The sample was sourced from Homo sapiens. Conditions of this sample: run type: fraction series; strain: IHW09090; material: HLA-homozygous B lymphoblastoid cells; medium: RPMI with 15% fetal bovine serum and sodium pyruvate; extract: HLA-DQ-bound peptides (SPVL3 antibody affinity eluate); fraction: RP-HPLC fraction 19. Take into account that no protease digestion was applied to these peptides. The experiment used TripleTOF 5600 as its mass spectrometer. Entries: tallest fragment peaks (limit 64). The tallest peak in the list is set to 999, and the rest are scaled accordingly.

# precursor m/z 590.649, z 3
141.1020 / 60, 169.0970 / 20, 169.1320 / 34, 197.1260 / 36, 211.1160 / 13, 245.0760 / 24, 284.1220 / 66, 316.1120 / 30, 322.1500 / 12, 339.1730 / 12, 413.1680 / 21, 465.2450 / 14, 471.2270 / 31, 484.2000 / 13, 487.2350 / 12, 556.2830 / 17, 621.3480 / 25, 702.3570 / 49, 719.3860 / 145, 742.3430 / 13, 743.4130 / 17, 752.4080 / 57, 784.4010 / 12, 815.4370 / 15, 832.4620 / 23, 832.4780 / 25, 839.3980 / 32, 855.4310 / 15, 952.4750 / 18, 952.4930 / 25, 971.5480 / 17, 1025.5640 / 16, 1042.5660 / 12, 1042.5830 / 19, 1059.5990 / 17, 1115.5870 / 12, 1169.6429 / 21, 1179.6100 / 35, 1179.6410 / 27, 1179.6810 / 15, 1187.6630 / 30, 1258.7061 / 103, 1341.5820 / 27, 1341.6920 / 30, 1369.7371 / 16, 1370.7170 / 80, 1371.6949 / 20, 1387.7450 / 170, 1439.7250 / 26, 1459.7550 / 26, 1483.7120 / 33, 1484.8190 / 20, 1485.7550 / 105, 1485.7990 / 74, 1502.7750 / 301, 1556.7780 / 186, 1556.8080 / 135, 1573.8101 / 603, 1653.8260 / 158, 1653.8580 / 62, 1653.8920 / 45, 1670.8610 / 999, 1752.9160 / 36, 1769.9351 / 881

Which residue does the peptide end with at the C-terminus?
Asparagine, N.

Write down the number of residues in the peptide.
Peptide length = 16 residues.

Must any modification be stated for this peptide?
Nope.

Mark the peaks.
719.3860 = y6, 832.4620 = y7 +I, 1059.5990 = y9 +AR, 1187.6630 = y10 +Q, 1258.7061 = y11 +A, 1387.7450 = y12 +E, 1502.7750 = y13 +D, 1573.8101 = y14 +A, 1670.8610 = y15 +P, 197.1260 = b2 +VP, 702.3570 = y6-NH3, 815.4370 = y7-NH3, 971.5480 = y8-NH3, 1042.5830 = y9-NH3, 621.3480 = y11-NH3 2+, 1369.7371 = y12-H2O, 1370.7170 = y12-NH3, 1485.7550 = y13-NH3, 1556.7780 = y14-NH3, 1653.8260 = y15-NH3, 169.1320 = a2, 1769.9351 = p, 141.1020 = internal-PA-CO, 169.0970 = internal-PA, 245.0760 = internal-DE, 284.1220 = internal-PAD, 316.1120 = internal-ADE, 413.1680 = internal-PADE

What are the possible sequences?
1. VPADEAQARIPYARVN - very high